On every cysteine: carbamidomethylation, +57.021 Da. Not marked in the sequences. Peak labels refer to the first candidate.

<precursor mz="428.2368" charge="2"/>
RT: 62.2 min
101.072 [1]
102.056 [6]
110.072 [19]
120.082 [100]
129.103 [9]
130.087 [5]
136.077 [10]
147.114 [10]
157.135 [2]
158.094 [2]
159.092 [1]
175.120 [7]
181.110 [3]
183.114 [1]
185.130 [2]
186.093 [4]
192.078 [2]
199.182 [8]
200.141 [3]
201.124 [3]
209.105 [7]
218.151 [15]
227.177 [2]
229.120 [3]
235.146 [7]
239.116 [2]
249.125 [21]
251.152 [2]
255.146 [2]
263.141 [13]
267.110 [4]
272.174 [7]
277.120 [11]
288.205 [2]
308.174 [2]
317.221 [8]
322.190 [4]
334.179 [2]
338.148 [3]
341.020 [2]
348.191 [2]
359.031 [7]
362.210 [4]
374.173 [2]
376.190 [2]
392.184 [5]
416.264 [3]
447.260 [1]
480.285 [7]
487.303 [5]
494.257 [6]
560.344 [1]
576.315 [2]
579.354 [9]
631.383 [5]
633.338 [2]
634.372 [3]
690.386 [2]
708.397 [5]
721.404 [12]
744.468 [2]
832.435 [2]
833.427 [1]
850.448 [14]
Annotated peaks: y1 = 147.114, y2 = 218.151, y3 = 317.221, y4 = 480.285, y5 = 579.354, y6 = 708.397, b2 = 277.120, b3 = 376.190, y1-18 = 129.103, y1-17 = 130.087, y2-18 = 200.141, y2-17 = 201.124, y6-18 = 690.386, a2 = 249.125, a3 = 348.191, internal EV = 229.120, internal VY-28 = 235.146, internal VY = 263.141, internal YVA = 334.179, internal VYV = 362.210, internal EVY-18 = 374.173, internal EVY = 392.184, imm(E) = 102.056, imm(F) = 120.082, imm(Y) = 136.077
Peptide: FEVYVAK
P(correct): 99%
Modifications: none
Molecular formula: C42H62N8O11
Precursor mass error: +6.1 ppm
Explained intensity: 63%
Cleavages seen: 6 of 6
Precursor neutral mass: 854.459 Da
Order not fixed by the main ion series: none
Likely co-fragmented peptide: ILAHESFAQLR [z=3] - y1 = 175.120, b2 = 227.177, y2 = 288.205, y3 = 416.264, y4 = 487.303, y5 = 634.372, y6 = 721.404, y7 = 850.448

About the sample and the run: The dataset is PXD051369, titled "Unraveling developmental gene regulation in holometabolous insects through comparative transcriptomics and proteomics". Sample species: Bombyx mori. Sample conditions: material: whole animal; time: egg, freshly laid (white); stage: egg. Proteolysis: trypsin. Data were collected with HCD fragmentation on Orbitrap Exploris 480.